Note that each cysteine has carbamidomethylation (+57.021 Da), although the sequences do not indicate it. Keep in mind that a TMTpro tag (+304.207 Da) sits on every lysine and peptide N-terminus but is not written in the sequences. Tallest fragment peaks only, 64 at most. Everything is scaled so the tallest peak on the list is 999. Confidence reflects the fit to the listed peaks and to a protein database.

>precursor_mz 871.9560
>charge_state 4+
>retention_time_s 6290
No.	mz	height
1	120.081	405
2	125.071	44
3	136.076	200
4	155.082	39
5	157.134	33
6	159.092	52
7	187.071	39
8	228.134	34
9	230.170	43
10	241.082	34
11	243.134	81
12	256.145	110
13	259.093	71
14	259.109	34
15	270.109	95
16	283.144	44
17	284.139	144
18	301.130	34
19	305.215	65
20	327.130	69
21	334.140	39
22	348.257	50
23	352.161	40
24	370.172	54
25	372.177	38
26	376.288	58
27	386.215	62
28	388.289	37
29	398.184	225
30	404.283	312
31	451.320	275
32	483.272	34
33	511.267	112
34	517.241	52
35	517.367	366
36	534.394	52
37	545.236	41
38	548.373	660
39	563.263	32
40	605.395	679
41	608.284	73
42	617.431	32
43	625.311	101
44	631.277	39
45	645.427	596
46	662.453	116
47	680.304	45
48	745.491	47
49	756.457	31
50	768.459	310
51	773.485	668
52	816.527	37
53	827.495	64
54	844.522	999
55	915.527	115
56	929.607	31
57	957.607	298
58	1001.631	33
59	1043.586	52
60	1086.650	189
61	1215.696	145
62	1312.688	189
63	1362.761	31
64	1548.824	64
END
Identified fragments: 451.32 -> y1; 548.37 -> y2; 605.40 -> y3; 768.46 -> y4; 915.53 -> y5; 1043.59 -> y7; 1312.69 -> y10; 404.28 -> b1; 517.37 -> b2; 645.43 -> b3; 773.49 -> b4; 844.52 -> b5; 957.61 -> b6; 1086.65 -> b7; 1215.70 -> b8; 1362.76 -> b9; 1548.82 -> b11; 756.46 -> b4-17; 827.50 -> b5-17; 376.29 -> a1; 617.43 -> a3; 745.49 -> a4; 816.53 -> a5; 929.61 -> a6; 155.08 -> int PG; 187.07 -> int GE; 228.13 -> int NL; 241.08 -> int EE-18; 243.13 -> int LE; 256.15 -> int PW-28; 259.09 -> int EE; 270.11 -> int PGD; 284.14 -> int PW; 301.13 -> int WN; 327.13 -> int PGDG; 334.14 -> int EFG; 372.18 -> int LEE; 398.18 -> int PWN; 511.27 -> int PWNL; 545.24 -> int PGDGAF; 625.31 -> int PWNLN; 120.08 -> immonium F; 136.08 -> immonium Y; 159.09 -> immonium W; 305.22 -> cleaved tag
Suggested sequence: VLQQALEEFGEPWNLNPGDGAFYGPK (0.99)
Chemical formula: C149[13C]14H240N34[15N]4O46
Theoretical neutral mass: 3483.7960 Da
Precursor mass error: -0.3 ppm
Intensity explained: 90%
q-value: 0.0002
Source protein: Threonine--tRNA ligase, mitochondrial (Tars2, Q68FW7)
Position in protein: 519-544
Species: Rattus norvegicus

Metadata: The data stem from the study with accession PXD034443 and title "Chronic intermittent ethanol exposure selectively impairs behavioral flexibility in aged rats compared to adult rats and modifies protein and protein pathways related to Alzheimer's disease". The sample was sourced from Rattus norvegicus. Sample details: material: hippocampus; time: aged (70 weeks old at start); tmt mix: ethanol gavage and water gavage rats; fraction: 7. The digestion used trypsin. Acquisition instrument: Q Exactive HF.